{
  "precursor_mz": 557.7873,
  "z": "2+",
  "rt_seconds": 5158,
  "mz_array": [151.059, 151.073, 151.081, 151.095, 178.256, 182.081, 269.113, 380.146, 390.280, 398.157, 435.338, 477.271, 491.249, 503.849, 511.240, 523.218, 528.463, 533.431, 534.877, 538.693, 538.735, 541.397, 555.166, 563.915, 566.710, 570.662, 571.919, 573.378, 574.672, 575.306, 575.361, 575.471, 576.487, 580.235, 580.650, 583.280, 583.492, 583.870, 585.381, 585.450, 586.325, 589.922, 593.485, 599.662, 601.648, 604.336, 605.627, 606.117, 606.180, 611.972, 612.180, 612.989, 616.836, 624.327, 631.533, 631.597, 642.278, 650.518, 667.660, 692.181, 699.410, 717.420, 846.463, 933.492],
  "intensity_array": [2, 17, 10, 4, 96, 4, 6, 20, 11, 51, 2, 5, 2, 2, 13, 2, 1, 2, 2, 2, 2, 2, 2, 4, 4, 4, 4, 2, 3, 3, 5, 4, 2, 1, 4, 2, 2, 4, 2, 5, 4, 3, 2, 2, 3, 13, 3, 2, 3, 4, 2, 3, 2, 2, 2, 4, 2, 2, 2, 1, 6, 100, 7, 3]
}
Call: ETIFLLESY (confidence 0.99)
Modified residues: none
Mass error: +0.6 ppm
Share of listed intensity explained: 48%
Bonds covered: 5 of 8
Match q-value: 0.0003
Taxon: Homo sapiens
Residues whose order the peaks leave open: E1-F4
Annotation: y_1 = 182.081; y_2 = 269.113; y_3-18 = 380.146; y_3 = 398.157; b_4 = 491.249; y_4 = 511.240; b_5-18 = 586.325; b_5 = 604.336; y_5 = 624.327; b_6-18 = 699.410; b_6 = 717.420; b_7 = 846.463; b_8 = 933.492

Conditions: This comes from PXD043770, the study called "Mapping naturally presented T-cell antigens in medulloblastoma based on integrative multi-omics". The specimen is from Homo sapiens. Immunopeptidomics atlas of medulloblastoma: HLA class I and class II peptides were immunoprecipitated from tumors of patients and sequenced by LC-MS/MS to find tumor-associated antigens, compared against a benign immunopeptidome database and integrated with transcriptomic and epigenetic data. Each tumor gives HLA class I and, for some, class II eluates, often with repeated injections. Recorded for this sample: material: brain tumor tissue; clinical group: medulloblastoma; extract: HLA class I immunoprecipitation (W6/32). Take into account that no protease digestion was applied to these peptides. Run on Orbitrap Fusion Lumos, fragmented with CID.